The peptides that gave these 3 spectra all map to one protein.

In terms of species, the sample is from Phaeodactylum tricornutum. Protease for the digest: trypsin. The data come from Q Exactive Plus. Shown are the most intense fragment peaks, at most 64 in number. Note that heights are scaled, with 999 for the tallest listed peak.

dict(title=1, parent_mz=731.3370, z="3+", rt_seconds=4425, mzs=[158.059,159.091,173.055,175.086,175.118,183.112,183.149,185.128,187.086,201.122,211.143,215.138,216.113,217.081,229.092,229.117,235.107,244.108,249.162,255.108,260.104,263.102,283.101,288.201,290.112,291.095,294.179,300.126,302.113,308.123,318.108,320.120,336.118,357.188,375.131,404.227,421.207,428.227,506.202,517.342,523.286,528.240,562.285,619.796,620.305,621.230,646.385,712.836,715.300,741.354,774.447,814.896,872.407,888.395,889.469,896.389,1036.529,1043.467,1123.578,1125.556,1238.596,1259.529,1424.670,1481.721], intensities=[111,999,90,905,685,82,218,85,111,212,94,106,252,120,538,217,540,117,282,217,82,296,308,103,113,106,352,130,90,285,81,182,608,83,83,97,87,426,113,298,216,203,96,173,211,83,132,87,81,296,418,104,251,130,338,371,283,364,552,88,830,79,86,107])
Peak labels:
mz,ion
175.118,y1
288.201,y2
517.342,y4
646.385,y5
774.447,y6
889.469,y7
1036.529,y8
1123.578,y9
562.285,y9(2+)
1238.596,y10
619.796,y10(2+)
1424.670,y11
712.836,y11(2+)
1481.721,y12
741.354,y12(2+)
814.896,y13(2+)
872.407,y14(2+)
173.055,b2
336.118,b3
318.108,b3-H2O
308.123,a3
201.122,int ID-CO
216.113,int GW-CO
229.117,int ID
235.107,int SF
244.108,int GW
263.102,int DF
302.113,int WD
320.120,int DFG
506.202,int DFGW
159.091,Imm-W
Likeliest peptide: N[+0.9840]GYIDFGWDSFDQETKLR
Posterior probability: 95%
Other contenders: none

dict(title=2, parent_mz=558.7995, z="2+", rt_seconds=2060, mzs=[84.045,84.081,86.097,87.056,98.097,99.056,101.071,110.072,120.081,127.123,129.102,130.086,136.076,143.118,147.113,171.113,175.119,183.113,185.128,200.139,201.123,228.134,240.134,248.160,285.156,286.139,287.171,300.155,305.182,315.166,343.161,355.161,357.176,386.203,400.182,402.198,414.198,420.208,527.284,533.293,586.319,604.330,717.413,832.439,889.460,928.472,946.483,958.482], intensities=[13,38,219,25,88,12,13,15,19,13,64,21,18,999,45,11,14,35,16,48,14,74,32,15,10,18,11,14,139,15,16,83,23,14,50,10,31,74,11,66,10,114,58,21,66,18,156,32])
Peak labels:
mz,ion
147.113,y1
248.160,y2
305.182,y3
420.208,y4
533.293,y5
604.330,y6
717.413,y7
832.439,y8
889.460,y9
946.483,y10
171.113,b1
228.134,b2
285.156,b3
400.182,b4
129.102,y1-H2O
130.086,y1-NH3
287.171,y3-H2O
402.198,y4-H2O
586.319,y6-H2O
928.472,y10-H2O
143.118,a1
200.139,a2
185.128,int IA
286.139,int GDI
300.155,int DIA
343.161,int GGDI
357.176,int GDIA
84.081,Imm-K-NH3
86.097,Imm-L/I
Likeliest peptide: [+57.0215]-LGGDIALDGTK
Posterior probability: 85%
Other contenders: another sequence or form [15%]

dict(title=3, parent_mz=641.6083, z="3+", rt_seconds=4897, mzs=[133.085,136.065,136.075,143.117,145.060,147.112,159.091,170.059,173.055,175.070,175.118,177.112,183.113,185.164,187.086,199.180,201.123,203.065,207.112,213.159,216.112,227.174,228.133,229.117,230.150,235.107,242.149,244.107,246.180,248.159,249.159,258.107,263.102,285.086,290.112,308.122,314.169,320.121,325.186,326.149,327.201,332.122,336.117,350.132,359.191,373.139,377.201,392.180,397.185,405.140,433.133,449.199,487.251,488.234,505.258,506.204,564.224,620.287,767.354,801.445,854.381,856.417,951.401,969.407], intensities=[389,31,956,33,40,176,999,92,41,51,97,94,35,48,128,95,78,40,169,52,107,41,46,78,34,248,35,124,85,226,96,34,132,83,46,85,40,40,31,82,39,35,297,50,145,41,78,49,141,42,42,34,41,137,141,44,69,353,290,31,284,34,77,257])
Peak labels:
mz,ion
147.112,y1
248.159,y2
377.201,y3
505.258,y4
620.287,y5
767.354,y6
854.381,y7
969.407,y8
173.055,b2
336.117,b3
449.199,b4
564.224,b5
230.150,y2-H2O
359.191,y3-H2O
487.251,y4-H2O
488.234,y4-NH3
951.401,y8-H2O
145.060,a2
308.122,a3
175.070,int DS-CO
201.123,int ID-CO
203.065,int DS
207.112,int SF-CO
216.112,int GW-CO
229.117,int ID
235.107,int SF
244.107,int GW
258.107,int QE
263.102,int DF
320.121,int DFG
332.122,int DSF-H2O
350.132,int DSF
392.180,int YID
506.204,int DFGW
136.075,Imm-Y
159.091,Imm-W
Likeliest peptide: N[+0.9840]GYIDFGWDSFDQETK
Posterior probability: 98%
Other contenders: none

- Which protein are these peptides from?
  Fucoxanthin-chlorophyll a-c binding protein B, chloroplastic (FCPB, Q08585).

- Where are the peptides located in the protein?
  LGGDIALDGTK (90-100), NGYIDFGWDSFDQETK (148-163), NGYIDFGWDSFDQETKLR (148-165).

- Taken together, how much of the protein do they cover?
  29 of 198 residues; coverage 15%.